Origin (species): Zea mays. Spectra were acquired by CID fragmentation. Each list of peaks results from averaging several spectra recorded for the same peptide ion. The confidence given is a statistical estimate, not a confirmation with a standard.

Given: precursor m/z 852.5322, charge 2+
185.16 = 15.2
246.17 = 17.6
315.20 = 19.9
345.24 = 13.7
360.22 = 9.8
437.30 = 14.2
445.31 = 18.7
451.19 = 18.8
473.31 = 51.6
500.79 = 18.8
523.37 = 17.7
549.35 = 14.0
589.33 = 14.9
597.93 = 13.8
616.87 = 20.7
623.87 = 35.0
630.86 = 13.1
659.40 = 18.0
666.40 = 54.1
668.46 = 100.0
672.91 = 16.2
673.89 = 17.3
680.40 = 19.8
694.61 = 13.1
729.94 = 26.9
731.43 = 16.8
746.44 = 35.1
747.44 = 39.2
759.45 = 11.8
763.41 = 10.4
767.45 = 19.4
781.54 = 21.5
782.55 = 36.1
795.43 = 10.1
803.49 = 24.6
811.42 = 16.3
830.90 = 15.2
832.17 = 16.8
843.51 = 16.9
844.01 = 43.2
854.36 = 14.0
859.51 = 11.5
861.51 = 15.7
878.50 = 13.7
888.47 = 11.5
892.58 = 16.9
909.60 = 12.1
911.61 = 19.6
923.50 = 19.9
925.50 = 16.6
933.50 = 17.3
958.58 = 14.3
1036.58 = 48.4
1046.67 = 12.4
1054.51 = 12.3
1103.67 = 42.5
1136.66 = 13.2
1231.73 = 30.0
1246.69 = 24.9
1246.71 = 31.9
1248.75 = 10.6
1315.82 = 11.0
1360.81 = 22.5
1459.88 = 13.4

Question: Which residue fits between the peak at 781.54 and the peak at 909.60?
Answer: Taking the difference yields 128.06, in agreement with glutamine (Q), residue mass 128.06.

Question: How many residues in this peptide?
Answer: It has 15 residues.

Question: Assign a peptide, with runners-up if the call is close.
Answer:
- VIFIQGHQIPLIVVK | 99%

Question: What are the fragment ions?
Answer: 185.16 (a(2)+), 246.17 (y(2)+), 345.24 (y(3)+), 360.22 (b(3)+), 437.30 (int. IPLI), 445.31 (a(4)+), 451.19 (int. QGHQ), 473.31 (b(4)+), 623.87 (b(11)++), 668.46 (y(6)+), 672.91 (y(12)++), 680.40 (b(12)++), 729.94 (b(13)++), 746.44 (y(13)++), 767.45 (a(7)+), 781.54 (y(7)+), 795.43 (b(7)+), 843.51 (prec-H2O++), 844.01 (prec-NH3++), 892.58 (y(8)-NH3+), 909.60 (y(8)+), 923.50 (b(8)+), 1036.58 (b(9)+), 1046.67 (y(9)+), 1103.67 (y(10)+), 1231.73 (y(11)+), 1246.71 (b(11)+)

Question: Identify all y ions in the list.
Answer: y2, y3, y6, y7, y8, y9, y10, y11, y12 and y13.

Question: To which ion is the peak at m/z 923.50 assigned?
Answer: The ion observed at m/z 923.50 is b(8)+. It represents the first 8 residues (VIFIQGHQ), charge 1+.

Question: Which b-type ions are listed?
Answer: b3, b4, b7, b8, b9, b11, b12 and b13.